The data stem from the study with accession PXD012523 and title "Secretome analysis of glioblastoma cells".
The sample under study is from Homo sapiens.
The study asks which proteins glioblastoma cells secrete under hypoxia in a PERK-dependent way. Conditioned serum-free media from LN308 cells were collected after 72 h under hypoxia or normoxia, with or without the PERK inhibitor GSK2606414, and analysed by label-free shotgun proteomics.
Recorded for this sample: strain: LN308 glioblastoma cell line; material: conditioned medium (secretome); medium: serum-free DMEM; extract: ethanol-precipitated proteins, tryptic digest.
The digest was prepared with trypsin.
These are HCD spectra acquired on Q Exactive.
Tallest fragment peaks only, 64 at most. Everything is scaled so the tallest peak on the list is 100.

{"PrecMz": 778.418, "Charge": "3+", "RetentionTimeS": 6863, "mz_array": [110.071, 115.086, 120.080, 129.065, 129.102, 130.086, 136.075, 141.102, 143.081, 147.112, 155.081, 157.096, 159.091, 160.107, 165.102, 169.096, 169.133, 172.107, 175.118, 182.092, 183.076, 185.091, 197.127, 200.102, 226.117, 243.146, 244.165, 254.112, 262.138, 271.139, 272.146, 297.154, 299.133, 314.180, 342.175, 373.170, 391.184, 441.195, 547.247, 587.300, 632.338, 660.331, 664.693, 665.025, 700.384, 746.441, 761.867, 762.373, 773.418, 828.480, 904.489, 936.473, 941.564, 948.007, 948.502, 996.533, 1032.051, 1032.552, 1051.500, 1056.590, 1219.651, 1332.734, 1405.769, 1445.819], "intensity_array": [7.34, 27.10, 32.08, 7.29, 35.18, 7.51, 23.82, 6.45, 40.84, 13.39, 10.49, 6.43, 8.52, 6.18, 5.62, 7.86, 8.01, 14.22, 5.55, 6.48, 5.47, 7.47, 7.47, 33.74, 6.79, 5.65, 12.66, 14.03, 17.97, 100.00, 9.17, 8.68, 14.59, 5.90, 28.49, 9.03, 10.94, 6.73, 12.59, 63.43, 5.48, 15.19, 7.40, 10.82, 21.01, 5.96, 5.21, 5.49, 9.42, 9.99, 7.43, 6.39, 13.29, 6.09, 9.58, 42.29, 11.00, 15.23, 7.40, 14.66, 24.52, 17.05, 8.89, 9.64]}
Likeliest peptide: AAQAPSSFQLLYDLKLPVEDK (confidence 0.99)
Modified residues: none
Elemental formula: C107H169N25O33
Theoretical neutral mass: 2332.2315 Da
Matched intensity: 81%
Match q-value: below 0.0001
Protein match: C-1-tetrahydrofolate synthase, cytoplasmic (MTHFD1, P11586)
Position in protein: 805-825
Protein's organism: Homo sapiens
Measured neutral mass: 2332.232 Da
Peak identities: 115.086 = a2, 120.080 = imm(F), 129.102 = y1-H2O, 130.086 = y1-NH3, 136.075 = imm(Y), 141.102 = int. AP-CO, 143.081 = b2, 147.112 = y1, 157.096 = int. PS-CO, 169.096 = int. AP, 169.133 = int. PV-CO, 172.107 = int. AQ-CO, 185.091 = int. PS, 197.127 = int. PV, 200.102 = int. AQ, 243.146 = a3, 254.112 = b3-NH3, 262.138 = y2, 271.139 = b3, 297.154 = int. QAP, 314.180 = a4, 342.175 = b4, 373.170 = y3-H2O, 391.184 = y3, 441.195 = int. PVED, 547.247 = int. PSSFQ, 587.300 = y5, 660.331 = int. PSSFQL, 700.384 = y6, 828.480 = y7, 904.489 = y15²⁺, 941.564 = y8, 948.007 = y16²⁺, 948.502 = y16²⁺+i, 996.533 = y17²⁺, 1032.051 = y18²⁺, 1032.552 = y18²⁺+i, 1056.590 = y9, 1219.651 = y10, 1332.734 = y11, 1445.819 = y12